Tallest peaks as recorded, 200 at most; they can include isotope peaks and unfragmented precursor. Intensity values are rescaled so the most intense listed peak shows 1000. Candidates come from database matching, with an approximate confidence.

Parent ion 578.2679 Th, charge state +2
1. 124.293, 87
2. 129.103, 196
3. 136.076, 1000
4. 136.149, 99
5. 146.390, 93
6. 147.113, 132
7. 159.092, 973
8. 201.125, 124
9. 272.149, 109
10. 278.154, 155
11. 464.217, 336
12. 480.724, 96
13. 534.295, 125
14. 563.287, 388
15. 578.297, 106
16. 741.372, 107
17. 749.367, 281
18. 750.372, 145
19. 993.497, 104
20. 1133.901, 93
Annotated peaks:
147.113: y1
278.154: y2
464.217: y4
563.287: y5
749.367: y6
129.103: y1-H2O
136.076: immonium Y
159.092: immonium W
750.372: y6 M+1
Peptide call: YGWWVGEMK
How sure: secure, 99%
Mods: none
Elemental formula: C56H74N12O13S
Monoisotopic mass: 1154.5219 Da
Error: -0.6 ppm
Bonds covered: 5 of 8
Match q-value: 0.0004
Neutral mass: 1154.521 Da

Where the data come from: Source organism: Mus musculus. Enzyme used for proteolysis: trypsin. The fragmentation method was HCD, and the measurements were made on Orbitrap Exploris 480.